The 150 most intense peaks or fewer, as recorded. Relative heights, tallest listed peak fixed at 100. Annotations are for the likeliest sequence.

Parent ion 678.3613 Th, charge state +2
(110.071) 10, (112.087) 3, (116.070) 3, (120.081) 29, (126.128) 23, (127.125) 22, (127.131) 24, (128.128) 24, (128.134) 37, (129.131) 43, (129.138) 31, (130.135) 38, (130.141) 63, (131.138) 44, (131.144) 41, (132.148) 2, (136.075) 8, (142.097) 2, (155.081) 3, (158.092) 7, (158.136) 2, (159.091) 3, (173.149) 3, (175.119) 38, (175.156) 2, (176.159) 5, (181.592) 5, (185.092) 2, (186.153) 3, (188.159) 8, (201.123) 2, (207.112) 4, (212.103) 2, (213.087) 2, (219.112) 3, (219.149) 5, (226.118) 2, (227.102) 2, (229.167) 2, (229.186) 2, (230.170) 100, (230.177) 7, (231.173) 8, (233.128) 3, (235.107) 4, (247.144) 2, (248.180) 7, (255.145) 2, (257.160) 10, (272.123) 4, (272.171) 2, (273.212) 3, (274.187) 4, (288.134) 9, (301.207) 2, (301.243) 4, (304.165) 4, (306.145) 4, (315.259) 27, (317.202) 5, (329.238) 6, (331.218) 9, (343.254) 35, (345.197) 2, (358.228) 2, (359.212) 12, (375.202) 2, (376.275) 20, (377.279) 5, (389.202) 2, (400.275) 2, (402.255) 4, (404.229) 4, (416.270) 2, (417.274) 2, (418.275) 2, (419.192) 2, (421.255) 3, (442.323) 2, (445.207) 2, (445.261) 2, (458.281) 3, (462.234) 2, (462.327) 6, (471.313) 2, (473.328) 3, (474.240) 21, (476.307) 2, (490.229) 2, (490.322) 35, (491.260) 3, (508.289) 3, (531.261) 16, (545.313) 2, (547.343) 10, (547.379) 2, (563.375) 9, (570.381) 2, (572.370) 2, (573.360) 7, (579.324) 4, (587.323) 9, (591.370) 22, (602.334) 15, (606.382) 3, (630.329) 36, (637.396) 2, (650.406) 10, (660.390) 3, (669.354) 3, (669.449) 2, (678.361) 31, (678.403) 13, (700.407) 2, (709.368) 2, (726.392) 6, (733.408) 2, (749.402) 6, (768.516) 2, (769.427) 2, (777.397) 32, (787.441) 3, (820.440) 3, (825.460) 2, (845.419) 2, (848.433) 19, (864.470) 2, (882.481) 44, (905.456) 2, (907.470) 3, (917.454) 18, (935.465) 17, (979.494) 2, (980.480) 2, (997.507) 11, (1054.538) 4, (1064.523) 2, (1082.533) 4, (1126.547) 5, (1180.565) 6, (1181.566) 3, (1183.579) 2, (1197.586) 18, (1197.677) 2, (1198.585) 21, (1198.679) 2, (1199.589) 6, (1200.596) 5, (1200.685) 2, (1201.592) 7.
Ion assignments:
mz,ion
112.087,Imm-R-NH3
120.081,Imm-F
126.128,tag reporter
127.125,tag reporter
127.131,tag reporter
128.128,tag reporter
128.134,tag reporter
129.131,tag reporter
129.138,tag reporter
130.135,tag reporter
130.141,tag reporter
131.138,tag reporter
131.144,tag reporter
132.148,tag reporter isotope
158.092,y1-NH3
175.119,y1
230.170,cleaved tag
231.173,cleaved tag isotope
257.160,y2-NH3
272.123,DGV internal
274.187,y2
288.134,FAS-H2O internal
304.165,GVF internal
306.145,FAS internal
331.218,a1
359.212,b1
375.202,GVFA internal
404.229,y3-NH3
419.192,DGVF internal
421.255,y3
474.240,b2
491.260,y4-NH3
508.289,y4
531.261,b3
579.324,y5
602.334,a4
630.329,b4
669.354,p-H2O 2+
678.361,p 2+
709.368,y6-NH3
726.392,y6
749.402,a5
777.397,b5
820.440,a6
825.460,y7
848.433,b6
864.470,y8-H2O
882.481,y8
907.470,a7
917.454,b7-H2O
935.465,b7
979.494,y9-H2O
980.480,y9-NH3
997.507,y9
1054.538,a8
1064.523,b8-H2O
1082.533,b8
Peptide call: (tmt)-EDGVFASFVR (firm, 99%)
Modifications: a TMT 6/10/11-plex tag on the N-terminus
Molecular formula: C59[13C]4H95N14[15N]O18
Calculated monoisotopic mass: 1354.7084 Da
Mass error: -0.3 ppm
Cleavages seen: 9 of 9
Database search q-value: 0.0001
Residues the ladder does not order: none

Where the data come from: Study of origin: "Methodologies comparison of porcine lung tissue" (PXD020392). The biological source of the sample is Sus scrofa domesticus. Digestion: trypsin. Fragmentation: HCD; instrument: Orbitrap Fusion Lumos.